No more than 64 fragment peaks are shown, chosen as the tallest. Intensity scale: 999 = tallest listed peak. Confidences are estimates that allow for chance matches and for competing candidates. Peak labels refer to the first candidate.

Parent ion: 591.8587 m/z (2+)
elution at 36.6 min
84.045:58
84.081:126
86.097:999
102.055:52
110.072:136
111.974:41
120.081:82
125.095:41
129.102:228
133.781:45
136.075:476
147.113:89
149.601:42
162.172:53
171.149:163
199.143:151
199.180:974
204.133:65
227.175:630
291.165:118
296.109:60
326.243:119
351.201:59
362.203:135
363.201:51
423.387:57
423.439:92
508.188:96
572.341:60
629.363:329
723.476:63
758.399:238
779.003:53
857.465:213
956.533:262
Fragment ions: y1 +K (147.113) | y2 +G (204.133) | y3 +S (291.165) | y4 +A (362.203) | y6 +PI (572.341) | y7 +G (629.363) | y8 +E (758.399) | y9 +V (857.465) | y10 +V (956.533) | b2 +II (227.175) | b3 +V (326.243) | y1-H2O (129.102) | a2 (199.180) | internal-VV-CO (171.149) | internal-VV (199.143) | imm. E-H2O (84.045) | imm. K-NH3 (84.081) | imm. L/I (86.097) | imm. E (102.055)
What it could be:
- IIVVEGPIASGK - confident, 99%
Modified residues: none
Theoretical neutral mass: 1181.7020 Da
Backbone bonds with an ion: 9 of 11
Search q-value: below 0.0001
Species: Diaphorina citri
Measured neutral mass: 1181.703 Da

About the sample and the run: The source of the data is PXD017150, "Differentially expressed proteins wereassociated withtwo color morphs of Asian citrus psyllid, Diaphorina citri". The sample comes from Diaphorina citri. The protein sample was treated with trypsin for digestion. For these measurements the instrument was Q Exactive.